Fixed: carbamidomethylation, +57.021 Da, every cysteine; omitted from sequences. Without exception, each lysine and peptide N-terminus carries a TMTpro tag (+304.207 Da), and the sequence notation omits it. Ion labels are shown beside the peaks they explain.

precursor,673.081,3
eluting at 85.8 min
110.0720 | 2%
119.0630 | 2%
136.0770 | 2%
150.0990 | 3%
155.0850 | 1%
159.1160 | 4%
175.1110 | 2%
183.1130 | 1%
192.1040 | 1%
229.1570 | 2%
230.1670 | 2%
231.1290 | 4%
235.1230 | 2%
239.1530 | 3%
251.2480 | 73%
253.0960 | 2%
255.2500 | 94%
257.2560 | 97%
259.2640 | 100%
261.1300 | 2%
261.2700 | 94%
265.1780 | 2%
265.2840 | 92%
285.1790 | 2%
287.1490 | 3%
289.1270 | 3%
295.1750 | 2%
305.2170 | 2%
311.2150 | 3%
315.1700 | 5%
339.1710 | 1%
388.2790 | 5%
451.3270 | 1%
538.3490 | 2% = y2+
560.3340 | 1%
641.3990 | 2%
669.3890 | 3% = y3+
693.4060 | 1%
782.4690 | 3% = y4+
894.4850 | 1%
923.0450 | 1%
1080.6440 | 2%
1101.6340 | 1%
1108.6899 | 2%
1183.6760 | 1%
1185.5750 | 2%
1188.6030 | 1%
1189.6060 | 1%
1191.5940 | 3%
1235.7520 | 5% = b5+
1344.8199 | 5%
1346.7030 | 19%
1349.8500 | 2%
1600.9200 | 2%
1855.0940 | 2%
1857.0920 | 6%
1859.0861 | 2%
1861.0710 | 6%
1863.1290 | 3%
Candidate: IKQEQLMSK - fairly confident
Modified residues: only the fixed ones
Chemical formula: C71[13C]21H160N16[15N]6O24S
Theoretical neutral mass: 2016.2223 Da
Intensity explained: 2%
Bond coverage: 3 of 8
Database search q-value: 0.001
Protein: Small ribosomal subunit protein uS15m (Mrps15, A0A9J7GMX5)
Neutral mass: 2016.221 Da
Order not fixed by the main ion series: I1-Q5, S8-K9

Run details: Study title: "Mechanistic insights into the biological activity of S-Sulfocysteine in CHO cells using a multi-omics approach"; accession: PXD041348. Sample from Cricetulus griseus. Conditions of this sample: run type: fraction series; strain: CHO-K1 GS; material: cells; extract: tryptic peptides, high pH reversed-phase fraction; fraction: fraction 4. For digestion, trypsin was used. Acquisition instrument: timsTOF Pro.